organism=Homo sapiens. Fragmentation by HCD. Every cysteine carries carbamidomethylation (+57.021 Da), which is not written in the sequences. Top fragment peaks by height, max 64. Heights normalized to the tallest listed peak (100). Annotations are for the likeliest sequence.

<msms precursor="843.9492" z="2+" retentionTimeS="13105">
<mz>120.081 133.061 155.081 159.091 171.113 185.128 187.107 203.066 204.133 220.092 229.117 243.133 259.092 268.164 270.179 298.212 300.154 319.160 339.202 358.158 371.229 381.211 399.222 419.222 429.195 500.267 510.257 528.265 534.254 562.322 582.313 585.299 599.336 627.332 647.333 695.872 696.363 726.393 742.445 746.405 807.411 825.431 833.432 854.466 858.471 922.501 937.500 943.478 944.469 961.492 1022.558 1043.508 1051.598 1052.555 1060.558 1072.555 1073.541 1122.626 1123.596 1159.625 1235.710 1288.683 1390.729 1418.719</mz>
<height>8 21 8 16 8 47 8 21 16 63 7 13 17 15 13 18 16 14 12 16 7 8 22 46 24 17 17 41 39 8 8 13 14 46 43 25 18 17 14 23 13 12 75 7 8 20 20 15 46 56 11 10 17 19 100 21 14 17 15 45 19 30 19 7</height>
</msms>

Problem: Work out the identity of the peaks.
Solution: {"y2": 204.133, "y4": 419.222, "y5": 534.254, "y6": 647.333, "y7": 746.405, "y8": 833.432, "y9": 961.492, "y10": 1060.558, "y11": 1159.625, "y12": 1288.683, "b3": 270.179, "b4": 399.222, "b5": 528.265, "b6": 627.332, "b7": 726.393, "b8": 854.466, "y2-NH3": 187.107, "y9-H2O": 943.478, "y9-NH3": 944.469, "b4-H2O": 381.211, "b5-H2O": 510.257, "b10-H2O": 1022.558, "a4": 371.229, "a5": 500.267, "a6": 599.336, "int(GL)": 171.113, "int(DS)": 203.066, "int(EV)": 229.117, "int(LE)": 243.133, "int(EE)": 259.092, "int(GLE)": 300.154, "int(EEV)": 358.158, "int(GLEE)": 429.195}

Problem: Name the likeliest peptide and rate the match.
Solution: VGLEEVVQSVIDSQGK [confident]

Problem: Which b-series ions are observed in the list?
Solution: b3, b4, b5, b6, b7 and b8.